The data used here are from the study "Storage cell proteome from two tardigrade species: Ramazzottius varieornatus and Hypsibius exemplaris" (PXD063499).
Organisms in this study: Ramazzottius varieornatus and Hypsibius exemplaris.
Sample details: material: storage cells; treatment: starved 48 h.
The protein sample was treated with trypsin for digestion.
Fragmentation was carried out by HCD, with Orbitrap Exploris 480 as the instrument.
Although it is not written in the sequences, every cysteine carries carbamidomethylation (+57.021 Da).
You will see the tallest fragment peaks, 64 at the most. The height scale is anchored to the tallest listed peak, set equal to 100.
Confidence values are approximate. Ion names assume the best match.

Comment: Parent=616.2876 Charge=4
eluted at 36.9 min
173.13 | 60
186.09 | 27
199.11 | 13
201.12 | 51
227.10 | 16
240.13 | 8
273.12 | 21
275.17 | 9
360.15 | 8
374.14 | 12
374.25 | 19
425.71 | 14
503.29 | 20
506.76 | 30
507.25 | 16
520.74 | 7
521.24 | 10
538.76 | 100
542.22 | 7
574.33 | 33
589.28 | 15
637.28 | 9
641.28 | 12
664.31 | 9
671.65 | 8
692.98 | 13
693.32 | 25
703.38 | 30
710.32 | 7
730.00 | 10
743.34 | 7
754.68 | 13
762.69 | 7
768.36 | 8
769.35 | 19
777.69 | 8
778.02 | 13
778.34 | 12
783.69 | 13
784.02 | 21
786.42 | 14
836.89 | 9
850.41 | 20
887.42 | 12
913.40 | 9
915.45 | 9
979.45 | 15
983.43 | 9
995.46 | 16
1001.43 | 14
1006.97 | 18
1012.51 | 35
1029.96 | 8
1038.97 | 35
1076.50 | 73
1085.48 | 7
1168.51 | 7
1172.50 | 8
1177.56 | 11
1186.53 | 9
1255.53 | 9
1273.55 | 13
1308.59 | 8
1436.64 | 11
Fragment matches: y3 +ARK 374.25 | y4 +E 503.29 | y5 +A 574.33 | y6 +E 703.38 | y7 +M[Oxidation] 850.41 | y7++ 425.71 | y8 +E 979.45 | y9 +P 1076.50 | y9++ 538.76 | y10 +T 1177.56 | y10++ 589.28 | y11 +M 1308.59 | y12 +Q 1436.64 | y13++ +V 768.36 | y14++ +H 836.89 | y15++ +T 887.42 | y17++ +SE 995.46 | y18++ +S 1038.97 | y18+++ 692.98 | y20+++ +GQ 754.68 | y21+++ +S 783.69 | b2 +IS 201.12 | y7-CH4SO 786.42 | y9-CH4SO 1012.51 | y9-CH4SO++ 506.76 | y12-NH3++ 710.32 | y18-CH4SO++ 1006.97 | y18-H2O++ 1029.96 | b3-H2O 240.13 | a2 173.13 | int GQ 186.09 | int TP 199.11 | int PE 227.10 | int SGQ 273.12 | int SGQS 360.15 | int PEM[Oxidation] 374.14 | y18+++ isotope 693.32 | y21+++ isotope 784.02
Sequences that fit:
#1 ISGQSSETHVQMTPEM[Oxidation]EAEARK	high, 99%
Elemental formula: C99H164N30O39S2; Bonds covered: 17 of 21; Observed mass: 2461.121 Da; Stretches of unproven order: G3-Q4, S6-E7, A20-K22